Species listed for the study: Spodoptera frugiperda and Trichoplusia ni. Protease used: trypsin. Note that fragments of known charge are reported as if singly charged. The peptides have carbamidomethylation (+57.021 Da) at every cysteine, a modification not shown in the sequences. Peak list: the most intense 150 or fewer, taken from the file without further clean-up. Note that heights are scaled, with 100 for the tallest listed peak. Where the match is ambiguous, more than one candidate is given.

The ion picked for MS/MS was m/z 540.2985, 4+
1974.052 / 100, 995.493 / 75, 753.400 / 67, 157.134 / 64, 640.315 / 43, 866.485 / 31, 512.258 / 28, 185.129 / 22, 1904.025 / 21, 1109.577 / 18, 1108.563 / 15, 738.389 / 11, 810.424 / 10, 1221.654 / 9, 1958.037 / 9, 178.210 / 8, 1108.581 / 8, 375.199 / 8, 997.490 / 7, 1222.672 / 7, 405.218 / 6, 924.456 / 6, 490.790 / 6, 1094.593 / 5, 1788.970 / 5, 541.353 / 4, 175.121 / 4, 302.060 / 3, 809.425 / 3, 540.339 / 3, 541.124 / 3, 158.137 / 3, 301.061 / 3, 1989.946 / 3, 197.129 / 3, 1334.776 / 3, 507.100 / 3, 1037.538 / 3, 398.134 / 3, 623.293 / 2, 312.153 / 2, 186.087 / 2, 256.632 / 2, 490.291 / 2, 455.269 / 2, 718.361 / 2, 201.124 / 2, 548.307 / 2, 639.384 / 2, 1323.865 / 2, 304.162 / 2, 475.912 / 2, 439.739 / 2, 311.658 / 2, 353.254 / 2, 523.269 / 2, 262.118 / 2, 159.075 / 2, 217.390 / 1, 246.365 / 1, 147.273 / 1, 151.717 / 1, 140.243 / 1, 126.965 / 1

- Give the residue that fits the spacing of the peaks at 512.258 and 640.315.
  The gap is 128.057, which matches glutamine (Q), residue mass 128.059.

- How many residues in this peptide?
  20 amino acid residues.

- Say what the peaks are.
  1974.052 y18
753.400 y6
157.134 a2
640.315 y5
866.485 y7
512.258 y4
185.129 b2
375.199 y3
1094.593 y9
1788.970 y16
175.121 y1
158.137 a2 M+1
623.293 y5-NH3
186.087 internal AN
256.632 y4(2+)
490.291 y8(2+)
455.269 internal ANLR
304.162 y2
311.658 y5-H2O(2+)

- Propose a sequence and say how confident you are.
  ALANLRPADAADLLLQHAER - firm

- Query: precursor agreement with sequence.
  Compared with the calculated m/z (540.2986), the error amounts to -0.3 ppm.

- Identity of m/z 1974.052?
  The peak at m/z 1974.052 is y18: the last 18 residues (ANLRPADAADLLLQHAER), charge 1+.

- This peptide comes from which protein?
  Uncharacterized protein LOC113506598 (LOC113506598, A0A7E5WYH3, Trichoplusia ni), residues 475 to 494.